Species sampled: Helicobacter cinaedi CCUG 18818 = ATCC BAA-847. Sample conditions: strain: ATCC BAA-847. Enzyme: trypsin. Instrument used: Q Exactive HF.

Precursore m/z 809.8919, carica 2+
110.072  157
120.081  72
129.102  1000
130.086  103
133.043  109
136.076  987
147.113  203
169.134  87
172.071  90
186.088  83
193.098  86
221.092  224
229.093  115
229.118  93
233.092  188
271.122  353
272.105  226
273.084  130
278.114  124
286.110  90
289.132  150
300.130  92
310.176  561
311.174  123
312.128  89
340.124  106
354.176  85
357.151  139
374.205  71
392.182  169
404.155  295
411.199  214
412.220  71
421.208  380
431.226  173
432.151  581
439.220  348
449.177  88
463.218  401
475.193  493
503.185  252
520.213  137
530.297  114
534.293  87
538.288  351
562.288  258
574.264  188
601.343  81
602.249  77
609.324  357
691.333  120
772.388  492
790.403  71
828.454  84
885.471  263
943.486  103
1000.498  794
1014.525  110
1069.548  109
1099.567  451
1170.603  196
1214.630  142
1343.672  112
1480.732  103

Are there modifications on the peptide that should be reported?
Modifications to report: none.

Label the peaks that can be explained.
129.102 y1-H2O, 130.086 y1-NH3, 136.076 Y immonium, 147.113 y1, 172.071 GN internal, 186.088 NA internal, 193.098 a2, 221.092 b2, 229.093 GGN internal, 229.118 DI internal, 278.114 b3, 300.130 GGNA internal, 310.176 y2, 392.182 DIY internal, 421.208 y3-H2O, 432.151 b5-NH3, 439.220 y3, 449.177 b5, 463.218 DIYA internal, 503.185 b6-NH3, 520.213 b6, 538.288 y4, 609.324 y5, 691.333 y13-NH3^2+, 772.388 y6, 885.471 y7, 1000.498 y8, 1099.567 y9, 1170.603 y10

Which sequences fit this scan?
* YGGGNAVDIYAVEYK | 0.99

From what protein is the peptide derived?
Uncharacterized protein (HCCG_01998, A0ABN0BE72), residues 423 to 437; the same sequence is also encoded elsewhere (other genes: 1).

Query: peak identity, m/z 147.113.
m/z 147.113 is due to y1, that is, the last residue (K), charge 1+.

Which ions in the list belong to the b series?
b2, b3, b5 and b6.

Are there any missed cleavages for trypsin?
None present.